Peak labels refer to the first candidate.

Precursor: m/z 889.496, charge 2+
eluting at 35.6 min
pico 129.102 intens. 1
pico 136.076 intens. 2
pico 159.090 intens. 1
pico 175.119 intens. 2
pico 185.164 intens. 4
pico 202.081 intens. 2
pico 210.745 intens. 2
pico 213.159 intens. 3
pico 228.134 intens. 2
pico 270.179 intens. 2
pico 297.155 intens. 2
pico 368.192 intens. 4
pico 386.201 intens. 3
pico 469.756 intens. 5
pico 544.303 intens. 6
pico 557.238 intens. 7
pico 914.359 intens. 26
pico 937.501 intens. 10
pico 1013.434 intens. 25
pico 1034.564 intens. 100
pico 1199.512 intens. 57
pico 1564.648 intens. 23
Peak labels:
y6: 544.30
y10: 937.50
y11 +P: 1034.56
b2 +VL: 213.16
b3 +G: 270.18
y1-H2O: 129.10
a2: 185.16
int. PAQ: 297.16
immonium Y: 136.08
Putative peptide: VLGYTPLPPPAQPGTAAK - fairly confident
Mods: none | Calculated monoisotopic mass: 1776.9774 Da | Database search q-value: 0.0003 | Source protein: GYF domain-containing protein (CHLRE_09g396326v5, A0A2K3DEK7) | Position in protein: 490-507 | Species: Chlamydomonas reinhardtii | Order taken from the database: V1-L2, Y4-L7, P9-Q12, P13-K18
Another precursor seems to contribute: VLNSYWVNQDSC(cam)YK (2+), giving y4 557.24, y7 914.36, y8 1013.43, y9 1199.51

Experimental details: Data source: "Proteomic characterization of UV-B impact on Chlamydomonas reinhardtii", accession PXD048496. Species: Chlamydomonas reinhardtii. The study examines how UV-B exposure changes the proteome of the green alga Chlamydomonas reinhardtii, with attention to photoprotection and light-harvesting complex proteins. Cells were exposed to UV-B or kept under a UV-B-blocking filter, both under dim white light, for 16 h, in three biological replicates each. Conditions of this sample: material: cells, membrane-enriched pellet; treatment: control (UV-B blocked); time: 16 h; medium: High Salt Medium. The digest was prepared with trypsin. The mass spectrometer used for acquisition was Q Exactive HF.